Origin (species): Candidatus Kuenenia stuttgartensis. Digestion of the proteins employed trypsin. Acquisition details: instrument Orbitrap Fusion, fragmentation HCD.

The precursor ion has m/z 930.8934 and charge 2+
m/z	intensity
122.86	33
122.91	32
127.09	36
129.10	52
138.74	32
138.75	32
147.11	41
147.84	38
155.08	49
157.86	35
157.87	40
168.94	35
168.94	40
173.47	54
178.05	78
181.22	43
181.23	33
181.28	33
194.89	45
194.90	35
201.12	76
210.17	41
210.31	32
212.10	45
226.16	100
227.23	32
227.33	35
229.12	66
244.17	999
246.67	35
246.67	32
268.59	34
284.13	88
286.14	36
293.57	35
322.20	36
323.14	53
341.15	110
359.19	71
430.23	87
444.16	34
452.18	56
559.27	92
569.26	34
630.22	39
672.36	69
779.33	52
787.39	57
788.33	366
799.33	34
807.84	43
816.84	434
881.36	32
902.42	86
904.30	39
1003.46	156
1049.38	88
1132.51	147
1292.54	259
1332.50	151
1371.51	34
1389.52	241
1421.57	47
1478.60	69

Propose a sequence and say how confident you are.
VEGPGEC(+57.02)ETDDIEADPK
How sure: confident, 99%

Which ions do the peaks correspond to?
127.09 -> internal-GP-CO; 129.10 -> y(1)-H2O; 147.11 -> y(1); 155.08 -> internal-GP; 201.12 -> a(2); 212.10 -> internal-GPG; 226.16 -> y(2)-H2O; 229.12 -> b(2); 244.17 -> y(2); 284.13 -> internal-EGP; 286.14 -> b(3); 341.15 -> internal-EGPG; 359.19 -> y(3); 430.23 -> y(4); 444.16 -> internal-PGEC(+57.02); 559.27 -> y(5); 569.26 -> b(6); 672.36 -> y(6); 779.33 -> y(14)-H2O++; 787.39 -> y(7); 788.33 -> y(14)++; 807.84 -> y(15)-H2O++; 816.84 -> y(15)++; 881.36 -> y(16)++; 902.42 -> y(8); 1003.46 -> y(9); 1132.51 -> y(10); 1292.54 -> y(11); 1421.57 -> y(12); 1478.60 -> y(13)

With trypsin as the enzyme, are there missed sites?
It has none.

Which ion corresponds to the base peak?
You are looking at y(2) at m/z 244.17, which corresponds to the last 2 residues (PK), charge 1+.

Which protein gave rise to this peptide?
Similar to chromosomal condensation regulatory protein (kuste4197, Q1Q4M6, Kuenenia stuttgartiensis), residues 517 to 533; the same sequence is also encoded elsewhere (other genes: 2).